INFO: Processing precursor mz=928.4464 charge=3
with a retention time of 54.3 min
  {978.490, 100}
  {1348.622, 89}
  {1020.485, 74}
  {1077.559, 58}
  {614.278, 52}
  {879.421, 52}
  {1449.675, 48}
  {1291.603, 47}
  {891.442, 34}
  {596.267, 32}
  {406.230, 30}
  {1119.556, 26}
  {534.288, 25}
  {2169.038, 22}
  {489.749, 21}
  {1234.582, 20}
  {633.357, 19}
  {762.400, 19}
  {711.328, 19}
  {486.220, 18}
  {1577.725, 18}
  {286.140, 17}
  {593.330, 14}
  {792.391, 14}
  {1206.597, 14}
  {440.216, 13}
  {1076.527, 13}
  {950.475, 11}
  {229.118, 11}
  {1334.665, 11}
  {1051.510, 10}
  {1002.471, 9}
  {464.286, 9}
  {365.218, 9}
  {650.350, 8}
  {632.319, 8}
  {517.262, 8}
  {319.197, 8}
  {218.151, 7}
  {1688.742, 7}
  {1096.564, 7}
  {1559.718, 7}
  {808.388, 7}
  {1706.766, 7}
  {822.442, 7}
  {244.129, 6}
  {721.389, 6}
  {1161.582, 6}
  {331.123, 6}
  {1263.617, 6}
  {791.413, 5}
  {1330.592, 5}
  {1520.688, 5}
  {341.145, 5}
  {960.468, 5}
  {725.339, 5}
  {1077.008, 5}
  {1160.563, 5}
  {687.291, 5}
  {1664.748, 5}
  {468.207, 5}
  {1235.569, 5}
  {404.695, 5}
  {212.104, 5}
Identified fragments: 218.15 y_2 | 229.12 int VE | 244.13 int DK | 286.14 int VEG | 319.20 y_3 | 331.12 int TGGD | 365.22 int PPAV | 404.70 b_7^2+ | 406.23 y_4 | 440.22 b_8^2+ | 464.29 int PPAVV | 468.21 b_4-H2O | 486.22 b_4 | 489.75 b_9^2+ | 517.26 y_5-NH3 | 534.29 y_5 | 593.33 int PPAVVE | 596.27 b_5-H2O | 614.28 b_5 | 632.32 b_12^2+ | 633.36 y_6 | 711.33 b_6 | 725.34 y_14^2+ | 762.40 y_7 | 808.39 b_7 | 879.42 b_8 | 891.44 y_8 | 978.49 b_9 | 1002.47 y_9-H2O | 1020.49 y_9 | 1076.53 y_22-H2O^2+ | 1077.01 y_22-NH3^2+ | 1077.56 b_10 | 1119.56 y_10 | 1206.60 b_11 | 1234.58 y_11 | 1263.62 b_12 | 1291.60 y_12 | 1334.67 b_13 | 1348.62 y_13 | 1449.68 y_14 | 1559.72 y_16-H2O | 1577.73 y_16 | 1706.77 y_17
Candidate: [+42.0106]-AEDKQPPAVVEGATGGDVEEEVQSTAK [almost certain, 99%]
Chemical formula: C116H187N31O48
Matched intensity: 87%
Backbone bonds with an ion: 22 of 26
Order not shown by the fragments: A1-K4, A26-K27

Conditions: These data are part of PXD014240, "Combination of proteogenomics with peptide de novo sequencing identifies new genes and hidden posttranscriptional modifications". Origin (species): Sordaria macrospora. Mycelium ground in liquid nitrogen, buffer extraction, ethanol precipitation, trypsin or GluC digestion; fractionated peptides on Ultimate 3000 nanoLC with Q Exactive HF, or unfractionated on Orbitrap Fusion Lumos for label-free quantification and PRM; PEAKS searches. Enzymatic digestion was performed using trypsin.